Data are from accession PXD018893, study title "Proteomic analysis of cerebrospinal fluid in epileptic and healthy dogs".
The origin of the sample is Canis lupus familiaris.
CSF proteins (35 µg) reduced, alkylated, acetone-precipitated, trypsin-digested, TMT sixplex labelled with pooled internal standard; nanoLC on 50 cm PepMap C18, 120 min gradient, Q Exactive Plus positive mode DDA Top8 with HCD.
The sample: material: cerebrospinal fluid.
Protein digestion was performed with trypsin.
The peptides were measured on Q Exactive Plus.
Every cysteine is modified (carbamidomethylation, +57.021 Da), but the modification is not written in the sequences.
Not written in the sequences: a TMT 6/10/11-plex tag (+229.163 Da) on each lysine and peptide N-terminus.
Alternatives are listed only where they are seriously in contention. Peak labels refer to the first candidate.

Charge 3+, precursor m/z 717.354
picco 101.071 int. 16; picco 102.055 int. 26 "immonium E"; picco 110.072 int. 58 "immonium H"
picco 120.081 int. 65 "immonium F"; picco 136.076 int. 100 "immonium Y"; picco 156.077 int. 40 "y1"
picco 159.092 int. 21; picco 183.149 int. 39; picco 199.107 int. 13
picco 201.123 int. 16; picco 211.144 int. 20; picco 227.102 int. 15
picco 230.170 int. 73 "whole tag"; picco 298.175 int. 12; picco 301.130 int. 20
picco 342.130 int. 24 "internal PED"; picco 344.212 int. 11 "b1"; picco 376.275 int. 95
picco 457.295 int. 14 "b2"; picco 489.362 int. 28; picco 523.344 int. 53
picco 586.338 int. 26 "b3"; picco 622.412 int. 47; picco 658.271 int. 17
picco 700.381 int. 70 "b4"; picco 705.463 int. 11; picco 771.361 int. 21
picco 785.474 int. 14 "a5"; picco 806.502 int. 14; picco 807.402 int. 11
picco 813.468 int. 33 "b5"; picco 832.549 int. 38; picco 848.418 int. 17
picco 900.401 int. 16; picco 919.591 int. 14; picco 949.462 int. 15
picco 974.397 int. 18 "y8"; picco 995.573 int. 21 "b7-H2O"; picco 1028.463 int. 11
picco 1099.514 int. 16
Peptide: NLENLLSYPEDFACVH
Confidence: likely, 80%
Other contenders: anything else, long shot, 20%